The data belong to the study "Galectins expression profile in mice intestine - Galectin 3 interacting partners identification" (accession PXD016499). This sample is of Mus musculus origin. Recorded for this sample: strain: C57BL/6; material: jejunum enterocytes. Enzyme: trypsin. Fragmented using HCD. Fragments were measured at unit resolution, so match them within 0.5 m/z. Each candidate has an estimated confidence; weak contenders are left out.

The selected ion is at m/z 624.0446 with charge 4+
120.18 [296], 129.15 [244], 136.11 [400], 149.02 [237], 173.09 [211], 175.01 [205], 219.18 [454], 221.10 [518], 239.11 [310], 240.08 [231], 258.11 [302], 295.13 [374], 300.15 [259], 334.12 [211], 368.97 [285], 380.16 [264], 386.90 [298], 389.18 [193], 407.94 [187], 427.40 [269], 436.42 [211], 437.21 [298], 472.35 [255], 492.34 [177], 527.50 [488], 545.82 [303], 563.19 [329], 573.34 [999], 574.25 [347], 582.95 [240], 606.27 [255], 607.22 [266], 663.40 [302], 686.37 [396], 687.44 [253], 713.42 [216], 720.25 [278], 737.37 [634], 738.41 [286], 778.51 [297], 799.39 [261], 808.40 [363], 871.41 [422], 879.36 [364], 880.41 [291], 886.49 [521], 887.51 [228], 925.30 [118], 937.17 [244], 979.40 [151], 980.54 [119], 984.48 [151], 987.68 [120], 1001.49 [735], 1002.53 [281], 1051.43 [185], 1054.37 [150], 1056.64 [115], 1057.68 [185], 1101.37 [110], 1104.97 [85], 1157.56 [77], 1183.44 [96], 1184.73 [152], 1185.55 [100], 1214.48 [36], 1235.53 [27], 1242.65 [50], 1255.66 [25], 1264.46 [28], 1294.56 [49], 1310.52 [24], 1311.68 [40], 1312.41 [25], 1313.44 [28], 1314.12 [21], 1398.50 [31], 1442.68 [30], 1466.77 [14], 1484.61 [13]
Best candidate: LCYVALDFEQEMATAASSSSLEK
Probability correct: 90%
Precursor neutral mass: 2492.149 Da
Annotation: 737.37 y7; 136.11 Y immonium; 879.36 y9; 808.40 y8; 563.19 y5; 663.40 b6; 778.51 b7; 120.18 F immonium; 738.41 y7 iso1; 720.25 y14^2+ or y7-NH3; 380.16 b3; 129.15 y1-H2O; 389.18 y3; 1057.68 y20^2+; 1051.43 y11; 1054.37 b9; 925.30 b8; 1442.68 b12